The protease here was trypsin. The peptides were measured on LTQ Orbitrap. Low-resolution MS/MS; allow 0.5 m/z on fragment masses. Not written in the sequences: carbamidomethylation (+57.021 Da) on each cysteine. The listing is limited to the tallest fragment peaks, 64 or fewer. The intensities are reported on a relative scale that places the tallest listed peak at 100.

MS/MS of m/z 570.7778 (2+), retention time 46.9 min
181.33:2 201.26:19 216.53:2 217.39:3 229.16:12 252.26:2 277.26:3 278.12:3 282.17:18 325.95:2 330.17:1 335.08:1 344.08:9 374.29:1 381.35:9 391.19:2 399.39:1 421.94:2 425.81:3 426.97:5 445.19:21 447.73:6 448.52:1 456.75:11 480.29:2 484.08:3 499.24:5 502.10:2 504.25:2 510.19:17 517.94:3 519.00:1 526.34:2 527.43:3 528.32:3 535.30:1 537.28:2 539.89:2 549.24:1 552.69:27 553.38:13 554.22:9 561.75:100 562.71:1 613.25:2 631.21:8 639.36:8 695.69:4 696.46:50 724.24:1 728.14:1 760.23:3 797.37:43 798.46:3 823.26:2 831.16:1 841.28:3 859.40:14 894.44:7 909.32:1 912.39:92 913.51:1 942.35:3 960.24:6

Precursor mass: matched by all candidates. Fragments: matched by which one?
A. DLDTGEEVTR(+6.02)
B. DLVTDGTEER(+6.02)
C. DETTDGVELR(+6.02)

Answer A: DLDTGEEVTR(+6.02). The b and y ions that match come to 18 for A, 7 for B and 4 for C.

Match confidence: 99%
Interpreted peaks: 282.17 (y2 +TR(+6.02)); 381.35 (y3 +V); 510.19 (y4 +E); 639.36 (y5 +E); 696.46 (y6 +G); 797.37 (y7 +T); 912.39 (y8 +D); 456.75 (y8^2); 229.16 (b2 +DL); 344.08 (b3 +D); 445.19 (b4 +T); 502.10 (b5 +G); 631.21 (b6 +E); 760.23 (b7 +E); 859.40 (b8 +V); 894.44 (y8-18); 447.73 (y8-18^2); 613.25 (b6-18); 841.28 (b8-18); 942.35 (b9-18); 201.26 (a2); 561.75 (precursor-18^2); 798.46 (y7 iso1); 913.51 (y8 iso1)